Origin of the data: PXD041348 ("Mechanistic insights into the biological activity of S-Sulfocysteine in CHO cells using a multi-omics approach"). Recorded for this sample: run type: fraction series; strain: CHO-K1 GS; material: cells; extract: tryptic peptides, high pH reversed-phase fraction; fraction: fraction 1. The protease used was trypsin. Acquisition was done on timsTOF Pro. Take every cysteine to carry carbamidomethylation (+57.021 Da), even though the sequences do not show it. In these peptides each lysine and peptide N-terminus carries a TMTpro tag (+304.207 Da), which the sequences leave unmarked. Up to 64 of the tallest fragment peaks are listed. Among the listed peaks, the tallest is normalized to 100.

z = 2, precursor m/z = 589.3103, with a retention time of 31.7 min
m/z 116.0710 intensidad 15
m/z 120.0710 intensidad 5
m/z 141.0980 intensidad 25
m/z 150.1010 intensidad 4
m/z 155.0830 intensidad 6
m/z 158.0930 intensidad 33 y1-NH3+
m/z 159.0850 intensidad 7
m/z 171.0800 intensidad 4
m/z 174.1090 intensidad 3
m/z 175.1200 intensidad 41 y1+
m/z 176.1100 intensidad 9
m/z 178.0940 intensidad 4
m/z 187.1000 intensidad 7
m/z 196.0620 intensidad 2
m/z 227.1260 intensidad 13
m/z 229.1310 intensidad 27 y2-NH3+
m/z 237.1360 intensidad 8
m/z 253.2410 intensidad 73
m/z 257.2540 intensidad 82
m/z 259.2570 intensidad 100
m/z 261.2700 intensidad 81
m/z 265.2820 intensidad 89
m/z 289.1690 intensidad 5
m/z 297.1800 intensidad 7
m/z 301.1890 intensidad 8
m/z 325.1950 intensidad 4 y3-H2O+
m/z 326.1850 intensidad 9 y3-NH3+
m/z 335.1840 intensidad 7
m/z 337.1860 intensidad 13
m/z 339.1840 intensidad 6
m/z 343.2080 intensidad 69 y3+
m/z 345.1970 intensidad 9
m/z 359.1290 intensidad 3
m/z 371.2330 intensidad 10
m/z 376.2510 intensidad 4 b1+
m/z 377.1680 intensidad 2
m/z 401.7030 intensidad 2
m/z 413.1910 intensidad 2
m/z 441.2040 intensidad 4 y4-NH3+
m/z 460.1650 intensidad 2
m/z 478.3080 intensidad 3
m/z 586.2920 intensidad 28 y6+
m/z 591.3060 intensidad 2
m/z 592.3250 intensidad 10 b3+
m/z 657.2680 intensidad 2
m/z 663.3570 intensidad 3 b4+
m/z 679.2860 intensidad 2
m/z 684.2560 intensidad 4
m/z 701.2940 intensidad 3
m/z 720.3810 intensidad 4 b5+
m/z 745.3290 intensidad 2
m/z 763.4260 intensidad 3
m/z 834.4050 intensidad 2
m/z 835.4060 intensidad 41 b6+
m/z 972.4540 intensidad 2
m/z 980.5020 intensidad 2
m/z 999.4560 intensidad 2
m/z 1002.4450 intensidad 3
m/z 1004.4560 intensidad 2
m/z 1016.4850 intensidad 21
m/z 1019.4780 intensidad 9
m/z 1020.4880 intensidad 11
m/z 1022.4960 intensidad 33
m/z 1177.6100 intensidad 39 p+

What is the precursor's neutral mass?
From (m/z − 1.00728) × 2 we get 1176.606 Da.

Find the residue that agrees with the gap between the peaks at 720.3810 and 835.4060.
The observed gap, 115.0250, agrees with the residue mass of aspartate (D), 115.0269.

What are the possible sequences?
ATDAGDPAR - high

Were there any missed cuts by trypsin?
Zero missed sites.

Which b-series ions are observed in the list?
b1, b3, b4, b5 and b6.

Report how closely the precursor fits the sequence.
The calculated m/z equals 589.3103; accordingly, the error equals +0.1 ppm.